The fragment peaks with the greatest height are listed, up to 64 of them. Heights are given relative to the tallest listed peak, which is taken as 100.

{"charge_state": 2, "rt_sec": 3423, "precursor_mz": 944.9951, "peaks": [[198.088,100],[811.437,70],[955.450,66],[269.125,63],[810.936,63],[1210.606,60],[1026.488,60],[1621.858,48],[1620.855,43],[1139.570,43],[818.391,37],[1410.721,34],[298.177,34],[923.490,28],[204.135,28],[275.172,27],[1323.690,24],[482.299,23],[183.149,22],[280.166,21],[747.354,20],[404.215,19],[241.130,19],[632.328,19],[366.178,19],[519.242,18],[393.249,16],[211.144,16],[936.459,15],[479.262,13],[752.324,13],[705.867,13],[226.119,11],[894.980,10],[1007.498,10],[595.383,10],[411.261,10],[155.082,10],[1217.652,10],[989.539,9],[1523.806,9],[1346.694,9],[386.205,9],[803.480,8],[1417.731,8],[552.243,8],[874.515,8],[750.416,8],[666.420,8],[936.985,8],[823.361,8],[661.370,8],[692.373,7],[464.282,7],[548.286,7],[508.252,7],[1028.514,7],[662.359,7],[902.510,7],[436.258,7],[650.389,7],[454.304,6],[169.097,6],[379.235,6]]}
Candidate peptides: {"[Carbamyl]-GPAPLSLALAHADIDEAGK": "strong"}
Modifications: carbamylation on the N-terminus; Molecular formula: C82H133N23O28; Calculated monoisotopic mass: 1887.9690 Da; Error: +3.5 ppm; Bond coverage: 17 of 18; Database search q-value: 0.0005; Neutral mass: 1887.976 Da; Residues the ladder does not order: G18-K19
Peak assignments: y2 +GK (204.135), y3 +A (275.172), y4 +E (404.215), y5 +D (519.242), y6 +I (632.328), y7 +D (747.354), y8 +A (818.391), y9 +H (955.450), y10 +A (1026.488), y11 +L (1139.570), y12 +A (1210.606), y13 +L (1323.690), y14 +S (1410.721), y14²⁺ (705.867), y15 +L (1523.806), y16 +P (1620.855), y16²⁺ (810.936), y18²⁺ +PA (894.980), b2 +[Carbamyl]-GP (198.088), b3 +A (269.125), b4 +P (366.178), b5 +L (479.262), b8 +SLA (750.416), y4-H2O (386.205), b6-H2O (548.286), b7-H2O (661.370), a3 (241.130), PA internal (169.097), PL-CO internal (183.149), PL internal (211.144), PLS-H2O internal (280.166), PLS internal (298.177), PAPL internal (379.235), PLSL internal (411.261), PLSLA internal (482.299), PLSLAL internal (595.383), y16²⁺ isotope (811.437), y16 isotope (1621.858)

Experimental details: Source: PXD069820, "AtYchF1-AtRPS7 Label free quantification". This sample is of Arabidopsis thaliana origin. Label-free proteomics of Arabidopsis seedlings overexpressing AtYchF1 or AtRPS7 in their respective knockdown mutant backgrounds. Lines expressing interaction-deficient mutant forms are included to assess the functional significance of the YchF1–RPS7 interaction, with Columbia wild type as a control. Experimental condition: material: whole seedlings; time: 11 days old. Cleaved with trypsin. Data were collected with HCD fragmentation on Orbitrap Fusion Lumos.